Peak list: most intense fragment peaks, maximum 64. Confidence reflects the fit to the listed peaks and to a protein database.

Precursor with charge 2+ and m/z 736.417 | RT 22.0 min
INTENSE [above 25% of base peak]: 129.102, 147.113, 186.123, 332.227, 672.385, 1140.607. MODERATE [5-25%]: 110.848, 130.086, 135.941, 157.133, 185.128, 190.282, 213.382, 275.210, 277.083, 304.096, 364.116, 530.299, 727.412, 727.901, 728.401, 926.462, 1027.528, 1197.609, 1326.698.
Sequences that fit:
1) ALIDNRNETIGKK, confident
Modifications: none
Formula: C62H110N20O21
Calculated mass: 1470.8154 Da
Intensity explained: 68%
Cleavages seen: 7 of 12
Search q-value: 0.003
Observed mass: 1470.819 Da
Assigned peaks: {"147.113": "y1", "275.210": "y2", "332.227": "y3", "530.299": "y9^2", "185.128": "b2", "926.462": "b8", "1027.528": "b9", "1140.607": "b10", "1197.609": "b11", "129.102": "y1-H2O", "130.086": "y1-NH3", "157.133": "a2", "727.412": "prec-H2O^2", "727.901": "prec-NH3^2", "186.123": "int(GK)", "728.401": "prec-NH3^2 13C"}

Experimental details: Organism: Maribacter sp. MAR_2009_72. Sample details: strain: MAR_2009_72 (DSM 29384); material: cells; medium: HaHa_100V with 0.3 g/L casamino acids; treatment: galactose; dose: 2 g/L; time: harvest at OD600 0.25. For digestion, trypsin was used. Data were collected with HCD fragmentation on Q Exactive HF.